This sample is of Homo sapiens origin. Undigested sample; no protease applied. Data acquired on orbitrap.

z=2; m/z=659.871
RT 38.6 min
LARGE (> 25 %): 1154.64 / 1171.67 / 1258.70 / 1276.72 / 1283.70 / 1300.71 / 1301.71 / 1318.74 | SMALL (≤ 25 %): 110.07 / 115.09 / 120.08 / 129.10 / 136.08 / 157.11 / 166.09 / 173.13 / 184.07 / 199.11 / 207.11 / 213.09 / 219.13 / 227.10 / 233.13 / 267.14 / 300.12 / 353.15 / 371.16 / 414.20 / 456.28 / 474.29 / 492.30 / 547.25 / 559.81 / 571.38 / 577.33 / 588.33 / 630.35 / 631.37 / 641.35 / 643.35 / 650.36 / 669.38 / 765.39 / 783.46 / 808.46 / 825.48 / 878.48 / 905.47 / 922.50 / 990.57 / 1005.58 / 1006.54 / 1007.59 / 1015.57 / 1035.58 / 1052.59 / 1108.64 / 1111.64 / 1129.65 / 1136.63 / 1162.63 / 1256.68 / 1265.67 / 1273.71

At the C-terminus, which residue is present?
F, phenylalanine.

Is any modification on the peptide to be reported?
None.

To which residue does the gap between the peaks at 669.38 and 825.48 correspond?
Between the peaks lies a gap of 156.10, matching arginine (R), for which the residue mass is 156.10.

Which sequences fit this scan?
1. RRQLDRNLTF (confidence 99%)

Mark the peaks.
166.09 (y1), 267.14 (y2), 650.36 (y5), 765.39 (y6), 878.48 (y7), 1006.54 (y8), 1162.63 (y9), 669.38 (b5), 825.48 (b6), 577.33 (b9 2+), 808.46 (b6-NH3), 922.50 (b7-NH3), 1035.58 (b8-NH3), 1136.63 (b9-NH3), 1318.74 (precursor), 120.08 (imm F)

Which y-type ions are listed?
y1, y2, y5, y6, y7, y8 and y9.